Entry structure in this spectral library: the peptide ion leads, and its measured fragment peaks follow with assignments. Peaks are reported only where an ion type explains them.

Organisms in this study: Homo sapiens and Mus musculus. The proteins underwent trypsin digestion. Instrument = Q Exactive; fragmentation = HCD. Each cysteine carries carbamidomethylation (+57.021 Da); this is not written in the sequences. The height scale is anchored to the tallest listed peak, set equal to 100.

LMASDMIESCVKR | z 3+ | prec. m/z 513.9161
{158.093, 13%} (y1-NH3)
{175.119, 85%} (y1)
{217.137, 100%} (a2)
{245.131, 32%} (b2)
{256.093, 14%} (internal-ASD-H2O)
{274.102, 42%} (internal-ASD)
{303.214, 12%} (y2)
{334.107, 14%} (internal-SDM)
{405.145, 21%} (internal-MASD)
{511.760, 22%} (y8++)
{569.269, 16%} (y9++)
{612.792, 20%} (y10++)
{639.300, 12%} (y11-H2O++)
{648.306, 41%} (y11++)
{649.346, 52%} (y5)
{778.388, 93%} (y6)
{891.473, 45%} (y7)
{1022.512, 14%} (y8)
Posterior probability: 99%

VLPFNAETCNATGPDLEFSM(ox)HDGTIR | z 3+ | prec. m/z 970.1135
{213.160, 29%} (b2)
{270.108, 22%} (internal-GPD)
{326.171, 23%} (internal-PDL)
{359.171, 77%} (internal-PFN)
{430.209, 43%} (internal-PFNA)
{446.271, 67%} (y4)
{540.252, 23%} (y9++)
{559.255, 43%} (internal-PFNAE)
{561.299, 21%} (y5)
{660.297, 27%} (internal-PFNAET)
{661.312, 27%} (y11++)
{698.363, 36%} (y6)
{763.871, 19%} (y14-CH4SO++)
{764.365, 21%} (y14-CH4SO++ iso1)
{767.358, 21%} (y13++)
{767.857, 22%} (y13++ iso1)
{795.866, 46%} (y14++)
{846.394, 50%} (y15++)
{868.429, 23%} (y8-CH4SO)
{881.912, 19%} (y16++)
{899.391, 54%} (y24+++)
{899.729, 100%} (y24+++ iso1)
{932.428, 47%} (y8)
{1069.460, 42%} (y19++)
{1079.495, 61%} (y9)
{1133.985, 24%} (y20++)
{1169.510, 28%} (y21++)
{1208.534, 42%} (y10)
{1226.525, 43%} (y22++)
{1316.588, 24%} (y24-CH4SO++)
{1321.623, 28%} (y11)
{1348.595, 29%} (y24++)
{1533.701, 28%} (y13)
{1590.716, 43%} (y14)
{1691.774, 25%} (y15)
Posterior probability: 99%

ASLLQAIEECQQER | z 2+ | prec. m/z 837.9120
{175.119, 85%} (y1)
{254.151, 60%} (b3-H2O)
{272.159, 61%} (b3)
{720.310, 34%} (y5)
{849.350, 36%} (y6)
{978.389, 100%} (y7)
{1091.474, 80%} (y8)
{1162.507, 100%} (y9)
{1290.565, 75%} (y10)
Posterior probability: 99%